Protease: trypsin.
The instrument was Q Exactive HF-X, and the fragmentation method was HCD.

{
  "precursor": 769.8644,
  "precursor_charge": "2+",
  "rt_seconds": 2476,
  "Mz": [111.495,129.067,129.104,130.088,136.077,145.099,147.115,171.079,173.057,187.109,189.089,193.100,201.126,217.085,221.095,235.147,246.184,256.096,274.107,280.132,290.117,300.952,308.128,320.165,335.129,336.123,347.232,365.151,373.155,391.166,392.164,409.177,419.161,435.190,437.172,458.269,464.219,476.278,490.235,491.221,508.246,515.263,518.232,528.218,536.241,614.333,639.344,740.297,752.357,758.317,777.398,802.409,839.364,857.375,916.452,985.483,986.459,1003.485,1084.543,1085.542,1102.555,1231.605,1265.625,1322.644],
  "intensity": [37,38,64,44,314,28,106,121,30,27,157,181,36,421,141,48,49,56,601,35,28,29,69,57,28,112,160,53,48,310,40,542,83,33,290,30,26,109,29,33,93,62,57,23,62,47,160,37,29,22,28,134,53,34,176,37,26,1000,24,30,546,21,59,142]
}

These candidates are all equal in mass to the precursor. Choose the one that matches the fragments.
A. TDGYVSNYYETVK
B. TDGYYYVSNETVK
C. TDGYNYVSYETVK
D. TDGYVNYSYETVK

A, which is TDGYVSNYYETVK. Matched b and y ions by option: 15 for A, 10 for B, 11 for C and 13 for D.

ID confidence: almost certain, 99%
Fragment ions: 147.12 y1; 246.18 y2; 347.23 y3; 476.28 y4; 639.34 y5; 802.41 y6; 916.45 y7; 1003.49 y8; 1102.56 y9; 1265.63 y10; 1322.64 y11; 217.09 b2; 274.11 b3; 437.17 b4; 536.24 b5; 129.10 y1-H2O; 130.09 y1-NH3; 458.27 y4-H2O; 985.48 y8-H2O; 986.46 y8-NH3; 1084.54 y9-H2O; 256.10 b3-H2O; 419.16 b4-H2O; 518.23 b5-H2O; 189.09 a2; 409.18 a4; 508.25 a5; 173.06 int DG; 187.11 int VS; 193.10 int GY-CO; 201.13 int TV; 221.10 int GY; 320.17 int GYV; 336.12 int DGY; 365.15 int SNY; 435.19 int DGYV; 464.22 int YVSN; 528.22 int SNYY; 136.08 imm(Y); 1085.54 y9-H2O 13C